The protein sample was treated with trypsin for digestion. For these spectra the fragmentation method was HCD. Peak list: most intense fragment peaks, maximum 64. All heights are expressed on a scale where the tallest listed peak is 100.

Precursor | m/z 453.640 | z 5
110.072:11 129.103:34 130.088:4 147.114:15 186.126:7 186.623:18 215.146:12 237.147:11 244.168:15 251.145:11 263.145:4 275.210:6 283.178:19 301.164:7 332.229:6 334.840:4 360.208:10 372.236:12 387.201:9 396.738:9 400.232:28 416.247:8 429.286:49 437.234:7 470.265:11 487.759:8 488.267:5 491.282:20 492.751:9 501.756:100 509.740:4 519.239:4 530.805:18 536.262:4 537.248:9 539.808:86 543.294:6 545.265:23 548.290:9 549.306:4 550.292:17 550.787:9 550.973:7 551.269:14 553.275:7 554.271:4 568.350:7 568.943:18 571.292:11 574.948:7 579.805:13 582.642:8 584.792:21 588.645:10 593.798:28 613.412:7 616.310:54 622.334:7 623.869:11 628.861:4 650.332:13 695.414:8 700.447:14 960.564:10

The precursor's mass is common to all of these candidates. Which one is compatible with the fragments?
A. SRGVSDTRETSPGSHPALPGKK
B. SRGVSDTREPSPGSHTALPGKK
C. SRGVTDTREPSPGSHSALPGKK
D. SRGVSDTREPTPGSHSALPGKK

Final answer: C, SRGVTDTREPSPGSHSALPGKK. Series b and y, matched ions: 13 for A, 11 for B, 21 for C and 16 for D.

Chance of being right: 90%
Identified fragments: 147.114 y1 +K, 275.210 y2 +K, 332.229 y3 +G, 429.286 y4 +P, 215.146 y4++, 613.412 y6 +AL, 700.447 y7 +S, 491.282 y10++ +GSH, 539.808 y11++ +P, 360.208 y11+++, 588.645 y17+++, 301.164 b3 +SRG, 400.232 b4 +V, 251.145 b5++ +T, 616.310 b6 +D, 437.234 b8++ +TR, 501.756 b9++ +E, 334.840 b9+++, 593.798 b11++ +PS, 551.269 b16+++, 574.948 b17+++ +A, 129.103 y1-H2O, 130.088 y1-NH3, 530.805 y11-H2O++, 492.751 b9-H2O++, 584.792 b11-H2O++, 372.236 a4, 186.126 internal-GK, 283.178 internal-PGK, 387.201 internal-TRE, 537.248 internal-PGSHSA, 110.072 imm H